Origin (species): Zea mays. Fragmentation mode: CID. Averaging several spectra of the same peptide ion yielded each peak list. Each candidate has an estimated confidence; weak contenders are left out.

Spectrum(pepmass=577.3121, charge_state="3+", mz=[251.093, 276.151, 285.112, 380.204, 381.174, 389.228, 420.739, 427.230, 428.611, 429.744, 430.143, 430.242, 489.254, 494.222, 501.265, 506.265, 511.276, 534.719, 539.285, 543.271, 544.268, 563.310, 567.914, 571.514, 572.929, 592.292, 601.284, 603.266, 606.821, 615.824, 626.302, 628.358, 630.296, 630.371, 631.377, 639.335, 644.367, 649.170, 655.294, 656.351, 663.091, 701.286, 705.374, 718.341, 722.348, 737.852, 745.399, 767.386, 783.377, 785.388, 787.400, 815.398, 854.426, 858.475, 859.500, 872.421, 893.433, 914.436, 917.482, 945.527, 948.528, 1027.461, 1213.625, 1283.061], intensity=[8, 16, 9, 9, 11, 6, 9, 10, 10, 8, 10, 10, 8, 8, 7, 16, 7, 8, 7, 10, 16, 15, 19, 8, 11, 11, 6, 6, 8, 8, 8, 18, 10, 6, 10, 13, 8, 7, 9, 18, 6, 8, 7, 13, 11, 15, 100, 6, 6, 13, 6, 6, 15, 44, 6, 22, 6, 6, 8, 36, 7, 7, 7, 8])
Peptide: ADKIDLESLDIQLEK - 99%
Formula: C75H128N18O28; Monoisotopic mass: 1728.9145 Da
Matched peaks: [(276.151, "y2"), (389.228, "y3"), (420.739, "y7-H2O²⁺"), (429.744, "y7²⁺"), (543.271, "b5"), (628.358, "a6"), (630.371, "y5"), (639.335, "b6-NH3"), (656.351, "b6"), (745.399, "y6"), (767.386, "b7-H2O"), (785.388, "b7"), (854.426, "b8-H2O"), (858.475, "y7"), (872.421, "b8"), (945.527, "y8"), (1213.625, "b11")]